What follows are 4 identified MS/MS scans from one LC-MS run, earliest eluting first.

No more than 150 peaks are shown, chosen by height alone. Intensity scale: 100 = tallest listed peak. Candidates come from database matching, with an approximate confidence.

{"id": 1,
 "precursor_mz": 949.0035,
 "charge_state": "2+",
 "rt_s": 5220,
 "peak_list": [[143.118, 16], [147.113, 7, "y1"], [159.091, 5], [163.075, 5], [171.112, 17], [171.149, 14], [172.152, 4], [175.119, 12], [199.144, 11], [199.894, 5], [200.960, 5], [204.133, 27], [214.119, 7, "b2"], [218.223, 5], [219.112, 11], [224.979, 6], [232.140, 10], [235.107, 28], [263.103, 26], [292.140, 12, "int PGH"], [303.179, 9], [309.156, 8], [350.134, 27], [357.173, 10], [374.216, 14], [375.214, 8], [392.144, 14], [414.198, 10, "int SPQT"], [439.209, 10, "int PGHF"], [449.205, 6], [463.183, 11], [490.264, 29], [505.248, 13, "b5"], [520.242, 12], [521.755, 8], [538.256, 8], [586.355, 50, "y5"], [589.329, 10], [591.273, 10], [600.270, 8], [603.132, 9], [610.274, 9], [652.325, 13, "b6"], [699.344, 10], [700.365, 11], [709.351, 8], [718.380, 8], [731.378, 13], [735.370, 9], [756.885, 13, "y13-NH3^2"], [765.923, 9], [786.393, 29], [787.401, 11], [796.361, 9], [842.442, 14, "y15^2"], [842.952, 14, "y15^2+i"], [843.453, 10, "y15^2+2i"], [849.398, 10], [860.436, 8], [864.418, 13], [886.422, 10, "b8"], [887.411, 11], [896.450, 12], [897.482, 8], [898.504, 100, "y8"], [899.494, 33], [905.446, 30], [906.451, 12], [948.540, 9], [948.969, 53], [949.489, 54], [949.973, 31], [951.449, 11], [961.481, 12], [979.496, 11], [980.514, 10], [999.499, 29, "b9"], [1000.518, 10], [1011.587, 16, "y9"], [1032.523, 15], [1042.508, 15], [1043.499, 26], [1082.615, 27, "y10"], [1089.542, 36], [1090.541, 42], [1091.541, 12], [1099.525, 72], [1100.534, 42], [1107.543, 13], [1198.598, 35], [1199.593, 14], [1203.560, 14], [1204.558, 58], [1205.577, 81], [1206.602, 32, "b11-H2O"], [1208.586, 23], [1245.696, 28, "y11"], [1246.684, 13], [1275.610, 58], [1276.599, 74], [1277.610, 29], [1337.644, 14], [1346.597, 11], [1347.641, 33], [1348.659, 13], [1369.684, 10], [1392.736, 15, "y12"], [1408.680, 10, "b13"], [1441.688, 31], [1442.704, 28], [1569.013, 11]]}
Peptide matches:
1. VNPGHFYALPQSPQTLK 99%
Probably mixed in: AVVDAGWVGHGMQVGQTGK, 2+, precursor 948.97. Ions: 171.11: b2, 204.13: y2, 490.26: y5, 589.33: y6, 699.34: b7, 905.45: y9, 1042.51: y10, 1099.53: y11, 1198.60: y12

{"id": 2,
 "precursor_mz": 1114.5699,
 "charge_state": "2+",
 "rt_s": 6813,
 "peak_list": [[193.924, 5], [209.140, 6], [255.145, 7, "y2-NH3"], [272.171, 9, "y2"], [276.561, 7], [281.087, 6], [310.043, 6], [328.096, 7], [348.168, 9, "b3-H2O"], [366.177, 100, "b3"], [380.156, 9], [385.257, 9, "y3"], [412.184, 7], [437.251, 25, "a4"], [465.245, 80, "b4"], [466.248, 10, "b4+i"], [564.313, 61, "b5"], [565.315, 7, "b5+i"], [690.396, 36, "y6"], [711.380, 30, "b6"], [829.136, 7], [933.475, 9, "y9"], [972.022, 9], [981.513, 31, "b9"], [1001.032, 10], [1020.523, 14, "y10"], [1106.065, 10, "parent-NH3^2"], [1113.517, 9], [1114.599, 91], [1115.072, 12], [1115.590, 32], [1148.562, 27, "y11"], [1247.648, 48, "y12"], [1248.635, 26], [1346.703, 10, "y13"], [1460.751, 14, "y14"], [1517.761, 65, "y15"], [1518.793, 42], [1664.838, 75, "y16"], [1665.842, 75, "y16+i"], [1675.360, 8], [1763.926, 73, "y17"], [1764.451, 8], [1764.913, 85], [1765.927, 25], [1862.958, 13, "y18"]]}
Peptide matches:
1. IDHVVFGNVVQSGADAAYLPR 90%

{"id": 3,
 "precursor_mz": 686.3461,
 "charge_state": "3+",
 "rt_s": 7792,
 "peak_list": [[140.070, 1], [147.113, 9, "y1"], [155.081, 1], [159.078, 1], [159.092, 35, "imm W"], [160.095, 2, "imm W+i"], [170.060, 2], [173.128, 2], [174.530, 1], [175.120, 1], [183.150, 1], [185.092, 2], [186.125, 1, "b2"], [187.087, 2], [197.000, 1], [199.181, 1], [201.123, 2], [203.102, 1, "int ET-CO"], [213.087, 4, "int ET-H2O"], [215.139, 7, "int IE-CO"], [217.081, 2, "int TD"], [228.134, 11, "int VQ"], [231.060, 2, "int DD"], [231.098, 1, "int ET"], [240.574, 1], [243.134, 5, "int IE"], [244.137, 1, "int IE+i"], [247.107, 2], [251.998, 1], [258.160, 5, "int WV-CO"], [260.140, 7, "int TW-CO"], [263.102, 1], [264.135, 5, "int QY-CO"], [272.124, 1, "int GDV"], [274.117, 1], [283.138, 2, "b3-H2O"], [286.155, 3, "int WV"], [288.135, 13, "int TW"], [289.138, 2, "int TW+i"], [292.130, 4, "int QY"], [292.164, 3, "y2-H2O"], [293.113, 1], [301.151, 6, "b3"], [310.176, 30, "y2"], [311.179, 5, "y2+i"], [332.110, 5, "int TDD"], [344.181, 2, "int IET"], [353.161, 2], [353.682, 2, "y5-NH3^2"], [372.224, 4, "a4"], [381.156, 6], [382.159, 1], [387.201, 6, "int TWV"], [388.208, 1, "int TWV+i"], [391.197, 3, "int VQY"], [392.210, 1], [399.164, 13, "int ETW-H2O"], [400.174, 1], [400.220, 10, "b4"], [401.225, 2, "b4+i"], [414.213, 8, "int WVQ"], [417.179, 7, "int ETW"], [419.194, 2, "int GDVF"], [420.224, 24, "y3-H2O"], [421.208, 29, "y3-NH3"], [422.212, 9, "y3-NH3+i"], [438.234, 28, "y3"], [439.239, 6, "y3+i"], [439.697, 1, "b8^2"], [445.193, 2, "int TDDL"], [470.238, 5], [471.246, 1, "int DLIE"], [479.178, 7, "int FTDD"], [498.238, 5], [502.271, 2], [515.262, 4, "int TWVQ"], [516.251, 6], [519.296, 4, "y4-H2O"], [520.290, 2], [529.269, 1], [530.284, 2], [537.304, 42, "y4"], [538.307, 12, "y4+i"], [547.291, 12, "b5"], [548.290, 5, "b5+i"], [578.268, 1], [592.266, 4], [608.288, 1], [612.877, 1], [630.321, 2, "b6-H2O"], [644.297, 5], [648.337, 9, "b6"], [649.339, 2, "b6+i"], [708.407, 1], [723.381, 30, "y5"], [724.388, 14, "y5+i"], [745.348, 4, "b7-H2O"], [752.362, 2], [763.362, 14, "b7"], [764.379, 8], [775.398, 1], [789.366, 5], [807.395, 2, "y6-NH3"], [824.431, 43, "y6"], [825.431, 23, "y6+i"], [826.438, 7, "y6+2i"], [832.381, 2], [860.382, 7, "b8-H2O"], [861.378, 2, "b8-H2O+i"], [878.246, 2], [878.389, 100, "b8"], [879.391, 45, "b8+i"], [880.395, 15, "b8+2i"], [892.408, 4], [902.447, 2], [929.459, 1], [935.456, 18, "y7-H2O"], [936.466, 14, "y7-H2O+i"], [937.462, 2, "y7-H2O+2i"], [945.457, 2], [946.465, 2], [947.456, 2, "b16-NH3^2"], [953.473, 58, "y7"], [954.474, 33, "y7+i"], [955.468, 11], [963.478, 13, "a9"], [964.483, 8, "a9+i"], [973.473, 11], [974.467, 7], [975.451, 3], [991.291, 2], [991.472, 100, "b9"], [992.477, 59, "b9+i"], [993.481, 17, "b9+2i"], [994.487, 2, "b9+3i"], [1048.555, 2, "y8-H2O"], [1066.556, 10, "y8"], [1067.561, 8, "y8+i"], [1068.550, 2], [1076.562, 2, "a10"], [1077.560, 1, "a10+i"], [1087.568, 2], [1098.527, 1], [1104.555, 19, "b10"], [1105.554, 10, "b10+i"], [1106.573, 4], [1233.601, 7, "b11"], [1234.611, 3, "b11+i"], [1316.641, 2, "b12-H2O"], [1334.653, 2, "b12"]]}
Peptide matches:
1. KGDVFTDDLIETWVQYK 99%

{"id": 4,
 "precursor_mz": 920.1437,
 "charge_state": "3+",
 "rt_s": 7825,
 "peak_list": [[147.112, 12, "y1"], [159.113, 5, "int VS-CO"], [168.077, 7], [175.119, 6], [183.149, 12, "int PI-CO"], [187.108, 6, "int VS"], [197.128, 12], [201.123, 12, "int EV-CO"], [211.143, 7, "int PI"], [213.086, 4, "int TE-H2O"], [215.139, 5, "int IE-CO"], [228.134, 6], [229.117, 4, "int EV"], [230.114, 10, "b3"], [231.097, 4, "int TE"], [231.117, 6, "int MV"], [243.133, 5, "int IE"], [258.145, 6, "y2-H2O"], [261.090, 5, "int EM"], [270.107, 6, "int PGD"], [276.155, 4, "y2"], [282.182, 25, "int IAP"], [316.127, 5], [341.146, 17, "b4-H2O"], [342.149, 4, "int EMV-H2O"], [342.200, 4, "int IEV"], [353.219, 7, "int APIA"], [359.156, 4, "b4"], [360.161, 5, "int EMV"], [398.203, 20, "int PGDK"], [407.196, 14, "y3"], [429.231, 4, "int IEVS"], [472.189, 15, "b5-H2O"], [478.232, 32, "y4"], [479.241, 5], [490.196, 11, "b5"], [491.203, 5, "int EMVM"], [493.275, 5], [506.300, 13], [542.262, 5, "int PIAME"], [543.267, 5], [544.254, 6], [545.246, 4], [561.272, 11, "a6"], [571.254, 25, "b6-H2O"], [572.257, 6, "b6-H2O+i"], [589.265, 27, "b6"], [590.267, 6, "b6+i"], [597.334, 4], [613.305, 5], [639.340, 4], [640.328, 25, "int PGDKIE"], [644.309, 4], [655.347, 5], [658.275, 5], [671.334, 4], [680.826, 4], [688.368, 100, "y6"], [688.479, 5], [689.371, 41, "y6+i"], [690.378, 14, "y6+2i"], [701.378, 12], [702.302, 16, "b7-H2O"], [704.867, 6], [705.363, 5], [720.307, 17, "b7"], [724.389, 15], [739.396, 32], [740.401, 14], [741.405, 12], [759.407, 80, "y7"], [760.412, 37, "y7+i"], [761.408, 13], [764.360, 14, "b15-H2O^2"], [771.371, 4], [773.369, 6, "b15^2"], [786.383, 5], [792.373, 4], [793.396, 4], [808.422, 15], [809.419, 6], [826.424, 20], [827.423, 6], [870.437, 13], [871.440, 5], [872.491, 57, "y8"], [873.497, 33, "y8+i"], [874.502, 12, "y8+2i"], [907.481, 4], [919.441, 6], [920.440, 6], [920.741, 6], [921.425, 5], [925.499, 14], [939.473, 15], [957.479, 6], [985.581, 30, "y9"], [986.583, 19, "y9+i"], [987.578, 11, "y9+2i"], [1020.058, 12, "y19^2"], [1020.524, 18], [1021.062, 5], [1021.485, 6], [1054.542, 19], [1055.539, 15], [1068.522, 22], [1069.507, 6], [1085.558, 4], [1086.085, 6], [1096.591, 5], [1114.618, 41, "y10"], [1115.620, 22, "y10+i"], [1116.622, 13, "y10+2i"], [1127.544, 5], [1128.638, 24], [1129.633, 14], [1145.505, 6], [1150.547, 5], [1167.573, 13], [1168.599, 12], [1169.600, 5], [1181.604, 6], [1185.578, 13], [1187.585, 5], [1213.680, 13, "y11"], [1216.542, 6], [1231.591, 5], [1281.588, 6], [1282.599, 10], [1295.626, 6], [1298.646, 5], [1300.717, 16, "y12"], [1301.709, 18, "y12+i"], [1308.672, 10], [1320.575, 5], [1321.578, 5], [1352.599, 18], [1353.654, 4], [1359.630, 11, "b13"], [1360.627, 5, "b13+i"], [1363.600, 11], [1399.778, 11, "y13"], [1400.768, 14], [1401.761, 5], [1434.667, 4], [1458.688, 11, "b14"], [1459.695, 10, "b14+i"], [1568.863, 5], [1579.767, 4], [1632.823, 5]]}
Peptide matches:
1. AGTEMVMPGDKIEVSVELIAPIAMEK 99%

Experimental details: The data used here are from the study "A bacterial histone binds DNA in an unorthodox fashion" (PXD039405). Recorded for this sample: organism: Bdellovibrio bacteriovorus; material: cells; extract: whole cell extract; method: Q Exactive, HCD, 120 min gradient. enzyme=trypsin. MS2 fragmentation method: HCD.